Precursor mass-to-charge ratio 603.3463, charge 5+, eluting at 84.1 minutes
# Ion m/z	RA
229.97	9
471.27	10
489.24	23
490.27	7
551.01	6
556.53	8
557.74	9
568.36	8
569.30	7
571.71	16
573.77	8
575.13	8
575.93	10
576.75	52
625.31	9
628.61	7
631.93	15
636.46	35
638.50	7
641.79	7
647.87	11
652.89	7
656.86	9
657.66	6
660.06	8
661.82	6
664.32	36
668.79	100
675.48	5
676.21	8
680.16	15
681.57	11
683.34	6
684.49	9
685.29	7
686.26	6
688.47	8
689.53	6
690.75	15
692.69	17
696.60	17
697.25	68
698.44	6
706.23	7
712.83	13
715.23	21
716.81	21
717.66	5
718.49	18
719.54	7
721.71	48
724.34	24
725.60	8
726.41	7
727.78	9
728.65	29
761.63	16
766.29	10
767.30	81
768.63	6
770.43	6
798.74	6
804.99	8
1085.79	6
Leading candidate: DNLEIVKKRLNRPLTYSEKILYGHL
Confidence: strong, 90%
Other possibilities: none found
PTMs: none | Monoisotopic mass: 3011.6920 Da | Error: +1.0 ppm | Matched intensity: 27% | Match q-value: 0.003 | From protein: Aconitate hydratase, mitochondrial (SPAC24C9.06c, O13966) | Taxon: Schizosaccharomyces pombe | Precursor neutral mass: 3011.695 Da
What each peak is:
229.97 b2
471.27 y4-H2O or b8^2
489.24 y4
490.27 y4 M+1
568.36 b5-NH3
684.49 b6
697.25 y6-H2O
698.44 y6-H2O M+1
715.23 y6
724.34 b18^3
767.30 y13^2
1085.79 b18^2

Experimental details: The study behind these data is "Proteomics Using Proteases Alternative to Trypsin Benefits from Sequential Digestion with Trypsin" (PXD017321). Sample species: Schizosaccharomyces pombe OY26. The sample: strain: oy26; material: whole cell lysate; extract: in-gel digest with AspN. Protein cleavage by Asp-N. Setup: LTQ Orbitrap Elite, CID. Low-resolution MS/MS; allow 0.5 m/z on fragment masses.